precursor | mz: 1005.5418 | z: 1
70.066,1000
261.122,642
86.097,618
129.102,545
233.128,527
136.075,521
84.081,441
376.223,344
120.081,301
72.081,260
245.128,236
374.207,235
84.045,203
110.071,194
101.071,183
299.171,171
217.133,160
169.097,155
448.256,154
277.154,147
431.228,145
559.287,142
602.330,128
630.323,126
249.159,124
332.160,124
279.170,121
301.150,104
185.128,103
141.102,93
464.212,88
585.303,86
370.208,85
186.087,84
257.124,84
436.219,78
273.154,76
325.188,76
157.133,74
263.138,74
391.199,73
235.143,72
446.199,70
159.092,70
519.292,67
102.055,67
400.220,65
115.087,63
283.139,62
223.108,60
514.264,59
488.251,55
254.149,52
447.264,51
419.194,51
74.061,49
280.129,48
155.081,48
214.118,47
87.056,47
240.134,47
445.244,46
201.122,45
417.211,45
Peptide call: PYLGQAPFL (99%)
Modified residues: none | Elemental formula: C50H72N10O12 | Monoisotopic mass: 1004.5331 Da | Share of listed intensity explained: 64% | Protein: Synergin gamma (SYNRG, Q9UMZ2) | Residues: 94-102 | Organism: Homo sapiens | Measured neutral mass: 1004.535 Da | Order taken from the database: P1-Y2, F8-L9
What each peak is:
70.066: imm(P)
261.122: b2+
86.097: imm(L/I)
233.128: a2+
136.075: imm(Y)
376.223: y3+
120.081: imm(F)
245.128: internal PF
374.207: b3+
84.045: imm(Q-NH3)
101.071: imm(Q)
299.171: internal LGQ
217.133: internal PF-CO
169.097: internal AP
277.154: internal YL
431.228: b4+
559.287: b5+
602.330: a6+
630.323: b6+
249.159: internal YL-CO
279.170: y2+
141.102: internal AP-CO
370.208: internal LGQA
186.087: internal GQ
257.124: internal GQA
447.264: y4+

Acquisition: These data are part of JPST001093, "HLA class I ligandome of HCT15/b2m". The biological material was derived from Homo sapiens. Take into account that no protease digestion was applied to these peptides. Instrument = Q Exactive.